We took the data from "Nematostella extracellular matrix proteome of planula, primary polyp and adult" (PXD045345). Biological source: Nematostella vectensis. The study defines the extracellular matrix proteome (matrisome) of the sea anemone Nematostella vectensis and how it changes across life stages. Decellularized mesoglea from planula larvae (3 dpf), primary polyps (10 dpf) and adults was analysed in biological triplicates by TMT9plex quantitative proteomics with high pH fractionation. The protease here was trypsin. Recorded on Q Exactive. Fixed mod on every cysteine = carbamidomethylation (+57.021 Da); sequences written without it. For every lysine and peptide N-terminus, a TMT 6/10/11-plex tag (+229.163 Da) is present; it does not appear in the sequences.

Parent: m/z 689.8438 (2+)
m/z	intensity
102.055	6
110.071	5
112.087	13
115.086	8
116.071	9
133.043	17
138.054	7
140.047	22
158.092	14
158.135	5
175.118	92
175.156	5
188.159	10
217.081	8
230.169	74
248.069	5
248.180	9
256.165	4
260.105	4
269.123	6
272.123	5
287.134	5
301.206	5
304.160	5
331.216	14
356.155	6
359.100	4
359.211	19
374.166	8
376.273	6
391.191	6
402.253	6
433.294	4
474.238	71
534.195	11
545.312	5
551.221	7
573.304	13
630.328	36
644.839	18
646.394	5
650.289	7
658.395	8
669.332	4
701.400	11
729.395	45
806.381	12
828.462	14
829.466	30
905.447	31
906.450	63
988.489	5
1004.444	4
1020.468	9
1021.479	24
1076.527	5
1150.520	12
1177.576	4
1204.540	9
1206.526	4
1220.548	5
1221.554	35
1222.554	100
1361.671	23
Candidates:
  EDVGVVCSER (99%)
Modified residues: only the fixed ones
Molecular formula: C53[13C]4H96N15[15N]O21S
Calculated monoisotopic mass: 1377.6761 Da
Mass error: -2.2 ppm
Bond coverage: 9 of 9
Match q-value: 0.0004
Order not shown by the fragments: none
Peak identities: 102.055 (E immonium), 112.087 (R-NH3 immonium), 133.043 (C(cam) immonium), 158.092 (y1-NH3), 175.118 (y1), 217.081 (int SE), 230.169 (whole tag), 248.069 (int CS), 256.165 (int VGV), 260.105 (int VC), 272.123 (int DVG), 287.134 (y2-NH3), 304.160 (y2), 331.216 (a1), 359.211 (b1), 374.166 (y3-NH3), 391.191 (y3), 474.238 (b2), 534.195 (y4-NH3), 545.312 (a3), 551.221 (y4), 573.304 (b3), 630.328 (b4), 650.289 (y5), 701.400 (a5), 729.395 (b5), 806.381 (y7), 828.462 (b6), 905.447 (y8), 988.489 (b7), 1020.468 (y9)